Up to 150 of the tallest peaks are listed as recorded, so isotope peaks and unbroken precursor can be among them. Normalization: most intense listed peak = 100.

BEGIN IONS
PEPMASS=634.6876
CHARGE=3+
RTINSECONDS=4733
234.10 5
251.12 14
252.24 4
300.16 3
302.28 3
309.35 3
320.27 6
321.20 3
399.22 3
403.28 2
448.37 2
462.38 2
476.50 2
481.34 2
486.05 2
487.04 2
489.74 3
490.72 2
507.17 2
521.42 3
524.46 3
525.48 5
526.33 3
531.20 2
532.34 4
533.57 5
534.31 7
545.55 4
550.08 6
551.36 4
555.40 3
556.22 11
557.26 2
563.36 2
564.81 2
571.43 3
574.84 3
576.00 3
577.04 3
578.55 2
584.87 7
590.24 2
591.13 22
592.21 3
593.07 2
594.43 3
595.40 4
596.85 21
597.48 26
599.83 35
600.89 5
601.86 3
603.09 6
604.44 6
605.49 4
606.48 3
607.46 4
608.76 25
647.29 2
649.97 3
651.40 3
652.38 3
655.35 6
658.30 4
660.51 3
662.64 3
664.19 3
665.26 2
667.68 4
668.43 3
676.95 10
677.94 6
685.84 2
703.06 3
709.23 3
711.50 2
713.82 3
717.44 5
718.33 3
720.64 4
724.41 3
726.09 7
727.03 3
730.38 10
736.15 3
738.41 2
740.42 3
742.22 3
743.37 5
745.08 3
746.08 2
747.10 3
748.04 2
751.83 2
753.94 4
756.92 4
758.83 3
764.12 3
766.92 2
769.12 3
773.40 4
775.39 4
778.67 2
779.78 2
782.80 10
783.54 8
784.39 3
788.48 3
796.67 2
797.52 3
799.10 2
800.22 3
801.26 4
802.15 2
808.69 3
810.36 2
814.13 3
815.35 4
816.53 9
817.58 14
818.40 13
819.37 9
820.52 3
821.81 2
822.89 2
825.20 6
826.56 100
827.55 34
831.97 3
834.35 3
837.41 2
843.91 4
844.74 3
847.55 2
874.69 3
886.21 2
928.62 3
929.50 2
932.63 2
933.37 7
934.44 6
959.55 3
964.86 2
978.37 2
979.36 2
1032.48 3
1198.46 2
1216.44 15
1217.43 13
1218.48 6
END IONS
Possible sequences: {"LHSLVK(+8)PSVDYVC(cam)QLK(+8)": 0.99}
PTMs: a heavy SILAC label on K6, carbamidomethylation on C13 and a heavy SILAC label on K16; Formula: C73[13C]12H140N18[15N]4O24S; Theoretical neutral mass: 1901.0416 Da; Precursor error: -0.3 ppm; Explained intensity: 35%; Bonds covered: 10 of 15; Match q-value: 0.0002; From protein: Glutathione S-transferase LANCL1 (LANCL1, O43813); Neutral mass: 1901.041 Da; Stretches of unproven order: L1-H2, L4-V5, C13-K16
Annotated peaks: b2 at 251.12 | y4 at 556.22 | y4 isotope at 557.26 | y10-H2O++ at 599.83 | y10++ at 608.76 | y5 at 655.35 | y11++ at 676.95 | y13++ at 782.80 | b7 at 783.54 | b7 isotope at 784.39 | y14-H2O++ or b14++ at 817.58 | y6 at 818.40 | y14++ at 826.56 | y7 at 933.37 | y8 at 1032.48 | y10 at 1216.44 | y10 isotope at 1217.43

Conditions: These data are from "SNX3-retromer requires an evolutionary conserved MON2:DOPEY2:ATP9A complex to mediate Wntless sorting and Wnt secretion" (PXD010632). Source organism: Homo sapiens. Conditions of this sample: strain: RPE-1; material: cell lysate; extract: GFP nanotrap immunoprecipitation; silac channels: GFP (light), GFP-SNX3 (medium), GFP-SNX12 (heavy). Digestion: trypsin. Note that the data were acquired on LTQ Orbitrap Velos with CID fragmentation. Fragments were measured at unit resolution, so match them within 0.5 m/z.